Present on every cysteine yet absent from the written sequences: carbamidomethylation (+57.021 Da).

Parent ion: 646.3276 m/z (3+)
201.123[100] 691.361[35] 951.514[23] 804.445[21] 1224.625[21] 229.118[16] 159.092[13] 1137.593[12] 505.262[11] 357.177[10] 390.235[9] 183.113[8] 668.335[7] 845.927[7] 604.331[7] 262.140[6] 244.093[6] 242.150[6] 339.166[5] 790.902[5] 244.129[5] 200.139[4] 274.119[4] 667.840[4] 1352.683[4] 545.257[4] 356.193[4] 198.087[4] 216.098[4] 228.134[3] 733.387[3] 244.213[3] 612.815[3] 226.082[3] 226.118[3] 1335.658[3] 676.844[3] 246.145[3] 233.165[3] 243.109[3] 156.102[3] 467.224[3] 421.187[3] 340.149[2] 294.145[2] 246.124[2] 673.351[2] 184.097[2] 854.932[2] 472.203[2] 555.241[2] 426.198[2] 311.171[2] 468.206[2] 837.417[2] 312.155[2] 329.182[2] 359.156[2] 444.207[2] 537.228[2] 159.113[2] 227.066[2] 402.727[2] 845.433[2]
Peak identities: 262.140 [y2], 390.235 [y3], 505.262 [y4], 604.331 [y5], 691.361 [y6], 804.445 [y7], 402.727 [y7^2], 951.514 [y8], 1137.593 [y9], 1224.625 [y10], 612.815 [y10^2], 1352.683 [y11], 676.844 [y11^2], 733.387 [y12^2], 790.902 [y13^2], 854.932 [y14^2], 229.118 [b2], 357.177 [b3], 472.203 [b4], 244.129 [y2-H2O], 673.351 [y6-H2O], 1335.658 [y11-NH3], 667.840 [y11-H2O^2], 668.335 [y11-NH3^2], 845.927 [y14-H2O^2], 339.166 [b3-H2O], 340.149 [b3-NH3], 201.123 [a2], 329.182 [a3], 444.207 [a4], 198.087 [int QS-H2O], 216.098 [int QS], 242.150 [int LQ], 244.093 [int QN[Deamidated]], 246.124 [int SW-CO], 274.119 [int SW], 359.156 [int DKD], 421.187 [int SWF], 159.092 [imm. W]
First choice: DLQN[Deamidated]LQSWFISVDKDK
Confidence: 99%
Other possibilities: none
PTMs: deamidation on N4
Share of listed intensity explained: 84%
Cleavages seen: 13 of 15
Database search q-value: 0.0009
From protein: Grainin 2 (EHI_167310, A0A8U0WPU5)
Protein's organism: Entamoeba histolytica
Order taken from the database: D1-L2, D15-K16

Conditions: Sample species: Entamoeba histolytica HM-1:IMSS. Sample details: strain: HM-1:IMSS; material: trophozoites; genotype: empty vector (pEhEx-HA mock); treatment: DSP crosslinking; medium: BIS medium; extract: anti-HA co-immunoprecipitation eluate. The proteins had been digested by trypsin. The measurements were made on Orbitrap Fusion Lumos.